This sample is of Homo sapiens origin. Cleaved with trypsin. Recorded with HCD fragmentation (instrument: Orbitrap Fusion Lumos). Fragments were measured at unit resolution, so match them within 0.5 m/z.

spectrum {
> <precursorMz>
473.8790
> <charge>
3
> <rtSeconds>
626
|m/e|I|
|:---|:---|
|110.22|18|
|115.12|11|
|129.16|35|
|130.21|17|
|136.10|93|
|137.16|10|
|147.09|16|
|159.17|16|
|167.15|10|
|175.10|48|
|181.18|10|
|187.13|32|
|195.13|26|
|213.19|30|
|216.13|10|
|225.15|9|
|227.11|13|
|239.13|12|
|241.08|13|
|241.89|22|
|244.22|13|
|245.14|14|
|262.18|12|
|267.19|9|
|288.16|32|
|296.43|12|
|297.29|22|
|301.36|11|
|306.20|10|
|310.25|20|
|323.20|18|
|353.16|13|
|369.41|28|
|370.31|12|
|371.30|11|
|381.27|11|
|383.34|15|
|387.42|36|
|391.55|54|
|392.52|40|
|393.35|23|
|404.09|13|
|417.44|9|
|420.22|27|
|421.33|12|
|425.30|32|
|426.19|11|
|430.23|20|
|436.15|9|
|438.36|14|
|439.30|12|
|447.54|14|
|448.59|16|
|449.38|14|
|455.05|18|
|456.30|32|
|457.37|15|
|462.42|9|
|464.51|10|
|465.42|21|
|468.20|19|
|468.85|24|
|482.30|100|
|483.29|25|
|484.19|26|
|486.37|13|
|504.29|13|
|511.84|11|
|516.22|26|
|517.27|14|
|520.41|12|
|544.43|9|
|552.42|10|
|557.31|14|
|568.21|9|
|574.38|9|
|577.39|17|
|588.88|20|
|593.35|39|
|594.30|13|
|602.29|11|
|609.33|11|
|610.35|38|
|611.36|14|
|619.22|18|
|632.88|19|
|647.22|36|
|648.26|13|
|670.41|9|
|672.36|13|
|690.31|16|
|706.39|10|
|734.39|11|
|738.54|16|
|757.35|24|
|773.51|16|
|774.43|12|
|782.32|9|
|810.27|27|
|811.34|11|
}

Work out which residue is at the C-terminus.
Arginine (R).

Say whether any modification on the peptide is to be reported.
No, there is none to report.

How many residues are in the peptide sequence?
12 amino acid residues.

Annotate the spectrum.
* 175.10 = y1 +R
* 288.16 = y2 +I
* 425.30 = y3 +H
* 213.19 = y3^2
* 482.30 = y4 +G
* 610.35 = y5 +Q
* 387.42 = y6^2 +Y
* 468.85 = y7^2 +Y
* 520.41 = y8^2 +C
* 588.88 = y9^2 +H
* 115.12 = b2 +GG
* 484.19 = b5 +EHC
* 647.22 = b6 +Y
* 810.27 = b7 +Y
* 593.35 = y5-NH3
* 216.13 = a3
* 136.10 = immonium Y
* 426.19 = y3 13C
* 483.29 = y4 13C
* 594.30 = y5-NH3 13C
* 611.36 = y5 13C
* 648.26 = b6 13C
* 811.34 = b7 13C

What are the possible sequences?
GGEHCYYQGHIR
Probability: 99%

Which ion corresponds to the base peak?
The peak at m/z 482.30 is y4: the last 4 residues (GHIR), charge 1+.

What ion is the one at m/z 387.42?
For m/z 387.42, the assignment is y6^2: the last 6 residues (YQGHIR), charge 2+.

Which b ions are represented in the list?
b2, b5, b6 and b7.

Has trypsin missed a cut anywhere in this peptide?
Missed sites: 0.